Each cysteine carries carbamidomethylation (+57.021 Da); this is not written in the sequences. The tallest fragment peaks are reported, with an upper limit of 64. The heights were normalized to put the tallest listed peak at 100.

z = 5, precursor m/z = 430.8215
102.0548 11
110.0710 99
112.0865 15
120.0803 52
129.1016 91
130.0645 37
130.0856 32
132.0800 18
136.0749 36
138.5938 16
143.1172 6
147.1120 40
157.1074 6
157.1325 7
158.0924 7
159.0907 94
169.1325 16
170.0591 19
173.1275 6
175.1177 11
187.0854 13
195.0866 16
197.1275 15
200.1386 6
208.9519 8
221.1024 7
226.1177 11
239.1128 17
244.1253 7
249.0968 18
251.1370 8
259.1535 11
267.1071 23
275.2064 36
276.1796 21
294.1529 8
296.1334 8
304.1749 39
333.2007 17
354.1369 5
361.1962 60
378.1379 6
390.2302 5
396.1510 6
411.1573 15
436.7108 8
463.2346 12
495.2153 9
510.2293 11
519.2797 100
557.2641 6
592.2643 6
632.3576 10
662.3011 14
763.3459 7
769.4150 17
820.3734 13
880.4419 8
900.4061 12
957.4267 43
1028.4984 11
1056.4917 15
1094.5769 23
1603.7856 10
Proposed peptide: RFGWDTHGVPVEHEIDKK (very high)
Modifications: none
Monoisotopic mass: 2149.0705 Da
Matched intensity: 71%
Cleavages seen: 13 of 17
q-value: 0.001
Protein match: Isoleucine--tRNA ligase, cytoplasmic (DASC09_033390, A0AAV5QNI8)
Residues: 83-100
Order not fixed by the main ion series: R1-F2, P10-E12, E14-I15
Interpreted peaks:
102.0548: imm(E)
110.0710: imm(H)
112.0865: imm(R-NH3)
120.0803: imm(F)
129.1016: y(1)-H2O
130.0856: y(1)-NH3
147.1120: y(1)
159.0907: imm(W)
169.1325: int(VP-CO)
195.0866: int(HG)
197.1275: int(VP)
221.1024: int(TH-H2O)
239.1128: int(TH)
244.1253: int(DK)
249.0968: int(EH-H2O)
267.1071: int(EH)
275.2064: y(2)
276.1796: a(2)
294.1529: int(HGV)
296.1334: int(THG)
304.1749: b(2)
333.2007: a(3)
354.1369: int(DTH)
361.1962: b(3)
378.1379: int(EHE-H2O)
390.2302: y(3)
396.1510: int(EHE)
411.1573: int(DTHG)
495.2153: int(VEHE)
632.3576: y(5)
662.3011: b(5)
763.3459: b(6)
769.4150: y(6)
880.4419: y(7)-H2O
900.4061: b(7)
957.4267: b(8)
1028.4984: a(9)
1056.4917: b(9)
1094.5769: y(9)
1603.7856: y(14)

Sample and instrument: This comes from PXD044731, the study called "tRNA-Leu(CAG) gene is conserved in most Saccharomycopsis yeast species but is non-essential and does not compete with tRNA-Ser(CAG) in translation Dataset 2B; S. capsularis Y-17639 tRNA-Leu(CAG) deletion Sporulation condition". The sample material stems from Saccharomycopsis capsularis. Recorded for this sample: strain: NRRL Y-17639; genotype: tRNA-Leu(CAG) deletion; material: cells; treatment: sporulation condition; medium: YM agar; time: 24 days at 25 °C. Proteins were subjected to digestion with trypsin. For these measurements the instrument was Q Exactive. Fragment peaks have been charge-reduced to 1+ wherever their charge could be determined.